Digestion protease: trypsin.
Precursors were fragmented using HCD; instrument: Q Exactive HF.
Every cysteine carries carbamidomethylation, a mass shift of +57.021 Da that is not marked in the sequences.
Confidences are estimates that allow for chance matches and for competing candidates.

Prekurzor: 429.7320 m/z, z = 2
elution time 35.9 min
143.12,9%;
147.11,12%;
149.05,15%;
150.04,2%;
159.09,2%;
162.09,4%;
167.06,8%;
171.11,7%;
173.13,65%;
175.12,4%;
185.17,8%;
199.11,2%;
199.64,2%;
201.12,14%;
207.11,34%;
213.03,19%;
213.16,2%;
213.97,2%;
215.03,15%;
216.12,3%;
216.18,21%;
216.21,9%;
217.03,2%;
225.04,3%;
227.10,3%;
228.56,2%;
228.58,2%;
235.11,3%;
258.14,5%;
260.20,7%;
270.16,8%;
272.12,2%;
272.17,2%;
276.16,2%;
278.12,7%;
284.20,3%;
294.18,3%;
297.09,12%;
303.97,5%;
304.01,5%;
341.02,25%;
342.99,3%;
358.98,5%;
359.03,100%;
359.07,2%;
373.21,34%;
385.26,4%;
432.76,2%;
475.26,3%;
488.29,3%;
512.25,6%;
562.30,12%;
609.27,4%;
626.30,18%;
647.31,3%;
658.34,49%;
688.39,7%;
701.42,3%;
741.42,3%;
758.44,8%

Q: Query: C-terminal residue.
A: Lysine, written K.

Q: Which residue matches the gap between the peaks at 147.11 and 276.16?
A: A gap of 129.05 fits glutamate (E), residue mass 129.04.

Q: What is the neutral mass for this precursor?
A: That works out to 857.449 Da: (m/z − 1.00728) × 2.

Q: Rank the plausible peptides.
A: {"SLGLDPEK": "90%"}

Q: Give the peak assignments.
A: 173.13 a2+, 658.34 y6+, 373.21 y3+, 201.12 b2+, 147.11 y1+, 258.14 b3+, 284.20 internal LGL, 276.16 y2+

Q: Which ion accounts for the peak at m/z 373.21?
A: The ion y3+ accounts for m/z 373.21: the last 3 residues (PEK), charge 1+.